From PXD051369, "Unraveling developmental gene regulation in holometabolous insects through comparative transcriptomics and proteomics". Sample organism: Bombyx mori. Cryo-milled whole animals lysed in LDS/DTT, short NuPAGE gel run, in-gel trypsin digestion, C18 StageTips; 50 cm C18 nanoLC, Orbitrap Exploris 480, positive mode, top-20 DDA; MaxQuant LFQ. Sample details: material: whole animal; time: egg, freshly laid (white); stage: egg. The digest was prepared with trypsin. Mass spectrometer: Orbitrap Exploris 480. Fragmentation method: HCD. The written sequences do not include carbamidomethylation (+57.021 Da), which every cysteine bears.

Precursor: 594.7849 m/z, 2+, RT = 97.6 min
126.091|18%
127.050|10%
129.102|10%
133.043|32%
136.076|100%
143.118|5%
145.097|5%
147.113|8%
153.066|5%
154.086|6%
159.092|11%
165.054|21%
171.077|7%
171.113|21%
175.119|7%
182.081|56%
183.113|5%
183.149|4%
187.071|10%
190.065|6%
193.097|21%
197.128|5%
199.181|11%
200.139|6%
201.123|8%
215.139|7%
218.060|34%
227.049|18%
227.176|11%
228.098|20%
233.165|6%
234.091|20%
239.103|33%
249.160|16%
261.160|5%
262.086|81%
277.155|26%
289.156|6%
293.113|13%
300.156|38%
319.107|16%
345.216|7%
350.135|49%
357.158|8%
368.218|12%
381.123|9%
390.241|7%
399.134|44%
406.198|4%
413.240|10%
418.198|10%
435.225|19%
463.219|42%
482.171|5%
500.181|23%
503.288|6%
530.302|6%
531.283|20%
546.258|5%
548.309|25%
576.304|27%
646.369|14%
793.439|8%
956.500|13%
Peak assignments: y(1)+ +Y (182.081), y(2)+ +G (239.103), y(3)+ +C (399.134), y(4)+ +T (500.181), b(2)+ +LG (171.113), b(3)+ +E (300.156), b(4)+ +Y (463.219), b(5)+ +L (576.304), y(3)-H2O+ (381.123), y(4)-H2O+ (482.171), a(2)+ (143.118), a(4)+ (435.225), a(5)+ (548.309), TCG internal (319.107), GEY internal (350.135), YLI internal (390.241), EYL internal (406.198), Imm-C(cam) (133.043), Imm-Y (136.076)
Sequences that fit:
#1 LGEYLITCGY: 0.99
Monoisotopic mass: 1187.5533 Da
Precursor error: +1.7 ppm
Bonds covered: 8 of 9
Source protein: Profilin (Q68HB4)
Species: Bombyx mori
Measured neutral mass: 1187.555 Da